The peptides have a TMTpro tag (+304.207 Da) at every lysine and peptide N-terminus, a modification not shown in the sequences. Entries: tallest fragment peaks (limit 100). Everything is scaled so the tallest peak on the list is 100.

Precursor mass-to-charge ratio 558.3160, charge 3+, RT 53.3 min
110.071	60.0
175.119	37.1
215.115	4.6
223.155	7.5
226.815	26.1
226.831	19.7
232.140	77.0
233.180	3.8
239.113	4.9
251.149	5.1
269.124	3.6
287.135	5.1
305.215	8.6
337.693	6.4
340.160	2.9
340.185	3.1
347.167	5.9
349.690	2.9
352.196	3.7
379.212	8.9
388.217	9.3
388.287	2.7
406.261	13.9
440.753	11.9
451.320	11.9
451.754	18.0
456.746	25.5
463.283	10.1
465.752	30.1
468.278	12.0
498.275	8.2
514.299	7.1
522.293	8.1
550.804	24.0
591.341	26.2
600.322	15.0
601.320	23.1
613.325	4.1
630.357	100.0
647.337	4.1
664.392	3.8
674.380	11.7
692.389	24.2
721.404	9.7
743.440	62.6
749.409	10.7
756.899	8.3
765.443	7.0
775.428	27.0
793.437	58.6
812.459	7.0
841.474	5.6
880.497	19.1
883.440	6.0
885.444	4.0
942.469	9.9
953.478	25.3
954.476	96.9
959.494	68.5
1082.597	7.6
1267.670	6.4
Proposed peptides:
* TGQTTHLGILDGR, 99%
Modifications: only the fixed ones | Elemental formula: C65[13C]7H122N20[15N]2O23 | Theoretical neutral mass: 1671.9229 Da | Mass error: +2.0 ppm | Share of listed intensity explained: 63% | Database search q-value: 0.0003 | Precursor neutral mass: 1671.926 Da | Stretches of unproven order: none
Fragment matches:
175.119,y1
232.140,y2
347.167,y3
630.357,y6
743.440,y7
880.497,y8
440.753,y8++
1082.597,y10
1267.670,y12
406.261,b1
463.283,b2
591.341,b3
692.389,b4
793.437,b5
465.752,b6++
522.293,b7++
550.804,b8++
721.404,b11++
215.115,y2-NH3
613.325,y6-NH3
674.380,b4-H2O
775.428,b5-H2O
456.746,b6-H2O++
664.392,a4
765.443,a5
223.155,int(HL-CO)
239.113,int(TH)
251.149,int(HL)
269.124,int(GQT-H2O)
287.135,int(GQT)
340.160,int(TTH)
352.196,int(THL)
110.071,imm H
305.215,cleaved tag

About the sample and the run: The digestion used trypsin. Measured on Orbitrap Fusion Lumos.